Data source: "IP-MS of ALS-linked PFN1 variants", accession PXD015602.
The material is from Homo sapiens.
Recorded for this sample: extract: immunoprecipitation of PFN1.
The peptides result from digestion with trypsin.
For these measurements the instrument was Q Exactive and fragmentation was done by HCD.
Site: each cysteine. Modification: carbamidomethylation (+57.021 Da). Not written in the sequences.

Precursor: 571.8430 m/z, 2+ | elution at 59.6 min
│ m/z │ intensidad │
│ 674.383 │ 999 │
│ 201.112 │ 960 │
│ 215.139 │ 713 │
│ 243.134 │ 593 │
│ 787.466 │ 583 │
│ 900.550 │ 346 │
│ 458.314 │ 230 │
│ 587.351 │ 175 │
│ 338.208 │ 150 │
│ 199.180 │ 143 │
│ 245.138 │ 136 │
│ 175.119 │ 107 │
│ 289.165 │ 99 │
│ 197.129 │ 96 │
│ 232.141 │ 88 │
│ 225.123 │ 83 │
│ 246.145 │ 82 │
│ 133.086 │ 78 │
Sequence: ELLLSELLGR 99%
Mods: none
Theoretical neutral mass: 1141.6707 Da
Mass error: +0.7 ppm
Explained intensity: 68%
Bonds covered: 6 of 9
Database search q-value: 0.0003
Precursor neutral mass: 1141.671 Da
Order taken from the database: E1-L2, E6-L8
Fragment assignments: 175.119: y1, 232.141: y2, 587.351: y5, 674.383: y6, 787.466: y7, 900.550: y8, 243.134: b2, 225.123: b2-H2O, 338.208: b3-H2O, 215.139: a2